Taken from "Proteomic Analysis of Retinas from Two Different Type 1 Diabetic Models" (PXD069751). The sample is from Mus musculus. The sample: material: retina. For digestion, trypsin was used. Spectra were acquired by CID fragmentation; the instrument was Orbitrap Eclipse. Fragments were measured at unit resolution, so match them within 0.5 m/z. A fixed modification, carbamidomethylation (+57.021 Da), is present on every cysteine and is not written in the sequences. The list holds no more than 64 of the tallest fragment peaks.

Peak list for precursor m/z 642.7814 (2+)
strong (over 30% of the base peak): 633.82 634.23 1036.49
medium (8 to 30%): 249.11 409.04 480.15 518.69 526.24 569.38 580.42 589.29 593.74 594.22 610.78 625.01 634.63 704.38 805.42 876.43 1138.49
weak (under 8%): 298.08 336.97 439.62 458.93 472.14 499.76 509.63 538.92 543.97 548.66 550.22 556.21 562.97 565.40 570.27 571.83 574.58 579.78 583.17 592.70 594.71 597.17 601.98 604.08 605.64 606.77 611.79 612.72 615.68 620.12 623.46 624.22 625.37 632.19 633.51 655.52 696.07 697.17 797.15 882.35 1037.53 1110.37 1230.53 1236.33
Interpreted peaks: 249.11 is b2, 409.04 is b3, 480.15 is b4, 518.69 is y9²⁺, 569.38 is y10²⁺, 589.29 is y5, 633.82 is p-H2O²⁺, 704.38 is y6, 797.15 is b7, 805.42 is y7, 876.43 is y8, 1036.49 is y9, 1037.53 is y9 isotope, 1138.49 is b10
Likeliest peptide: M[+15.9949]TCATDTQNVK 0.99
Modifications: oxidation on M1; Calculated monoisotopic mass: 1283.5486 Da; Precursor mass error: -0.3 ppm; Matched intensity: 43%; Measured neutral mass: 1283.548 Da; Termini: one end was not made by the enzyme; Order taken from the database: Q8-V10